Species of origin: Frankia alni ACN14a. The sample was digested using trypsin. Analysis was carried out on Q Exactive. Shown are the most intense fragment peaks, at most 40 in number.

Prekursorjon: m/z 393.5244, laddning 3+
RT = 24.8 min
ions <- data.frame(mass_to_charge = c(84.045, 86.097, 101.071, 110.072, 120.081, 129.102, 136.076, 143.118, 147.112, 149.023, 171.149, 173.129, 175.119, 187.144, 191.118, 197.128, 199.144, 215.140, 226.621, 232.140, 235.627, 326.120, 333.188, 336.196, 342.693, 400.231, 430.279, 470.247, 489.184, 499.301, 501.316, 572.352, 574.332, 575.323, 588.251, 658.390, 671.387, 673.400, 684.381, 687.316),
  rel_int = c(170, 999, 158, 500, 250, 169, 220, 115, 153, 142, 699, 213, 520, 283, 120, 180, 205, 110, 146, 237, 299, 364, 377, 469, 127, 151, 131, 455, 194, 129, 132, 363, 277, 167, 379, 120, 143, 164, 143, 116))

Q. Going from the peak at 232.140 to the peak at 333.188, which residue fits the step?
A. Peak-to-peak difference 101.048; matches threonine (T), residue mass 101.048.

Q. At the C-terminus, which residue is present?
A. Arginine (R)

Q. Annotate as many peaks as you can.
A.
84.045	imm. E-H2O
86.097	imm. L/I
110.072	imm. H
120.081	imm. F
175.119	y1
226.621	y4-H2O 2+
232.140	y2
235.627	y4 2+
333.188	y3
342.693	y6 2+
470.247	y4
684.381	y6

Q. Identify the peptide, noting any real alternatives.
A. M[+15.9949]EAFTIHTGR [0.99]

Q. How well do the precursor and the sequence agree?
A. Error in ppm: -3.1 (calculated m/z 393.5256).

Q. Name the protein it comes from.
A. 3-isopropylmalate dehydratase small subunit (leuD, Q0RDK8), residues 1 to 10.

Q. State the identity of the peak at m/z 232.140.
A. The signal at m/z 232.140 corresponds to y2, namely the last 2 residues (GR), charge 1+.